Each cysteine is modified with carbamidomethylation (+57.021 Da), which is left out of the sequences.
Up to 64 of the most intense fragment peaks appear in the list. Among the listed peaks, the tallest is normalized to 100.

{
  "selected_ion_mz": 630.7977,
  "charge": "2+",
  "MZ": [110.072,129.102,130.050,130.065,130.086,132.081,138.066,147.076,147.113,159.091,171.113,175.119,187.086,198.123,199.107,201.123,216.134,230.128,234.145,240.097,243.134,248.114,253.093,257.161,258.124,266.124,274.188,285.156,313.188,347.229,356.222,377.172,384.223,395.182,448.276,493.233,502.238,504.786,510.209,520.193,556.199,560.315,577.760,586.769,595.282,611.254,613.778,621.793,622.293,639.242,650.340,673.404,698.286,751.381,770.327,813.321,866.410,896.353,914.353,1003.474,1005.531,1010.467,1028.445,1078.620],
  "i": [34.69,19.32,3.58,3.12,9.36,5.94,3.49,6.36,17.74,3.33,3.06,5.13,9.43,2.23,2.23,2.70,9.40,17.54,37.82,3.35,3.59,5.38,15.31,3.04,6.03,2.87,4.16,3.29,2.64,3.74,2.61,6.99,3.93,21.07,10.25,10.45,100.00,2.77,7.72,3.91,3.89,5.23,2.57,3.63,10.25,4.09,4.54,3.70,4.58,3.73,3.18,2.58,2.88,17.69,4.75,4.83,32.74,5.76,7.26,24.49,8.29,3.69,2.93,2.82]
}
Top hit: AWHDTSDTISK
Assignment confidence: firm, 99%
Lower-ranked matches: none close
Modifications: none
Intensity explained: 77%
Cleavages seen: 10 of 10
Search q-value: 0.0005
Neutral mass: 1259.581 Da
Fragment ions: 147.113 (y1), 234.145 (y2), 347.229 (y3), 448.276 (y4), 650.340 (y6), 751.381 (y7), 866.410 (y8), 1003.474 (y9), 502.238 (y9++), 595.282 (y10++), 258.124 (b2), 395.182 (b3), 510.209 (b4), 611.254 (b5), 698.286 (b6), 813.321 (b7), 129.102 (y1-H2O), 130.086 (y1-NH3), 216.134 (y2-H2O), 493.233 (y9-H2O++), 586.769 (y10-NH3++), 377.172 (b3-H2O), 896.353 (b8-H2O), 230.128 (a2), 621.793 (prec-H2O++), 201.123 (internal IS), 253.093 (internal HD), 110.072 (immonium H), 159.091 (immonium W), 622.293 (prec-H2O++ M+1)

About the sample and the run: Organisms in this study: Homo sapiens and Burkholderia thailandensis. The study applies BONCAT labelling (azidonorleucine incorporated through an engineered methionyl-tRNA synthetase, then biotin click chemistry and streptavidin enrichment) to Burkholderia thailandensis. It profiles the bacterial proteome during infection of A549 human lung epithelial cells and compares it with bacterial monoculture in LB. Input lysates and enriched eluates were analysed, with three biological replicates per condition for the quantitative comparison. Experimental condition: extract: total lysate (input); fraction: gel band 9. The peptides come from proteins digested with trypsin. The peptides were measured on Q Exactive.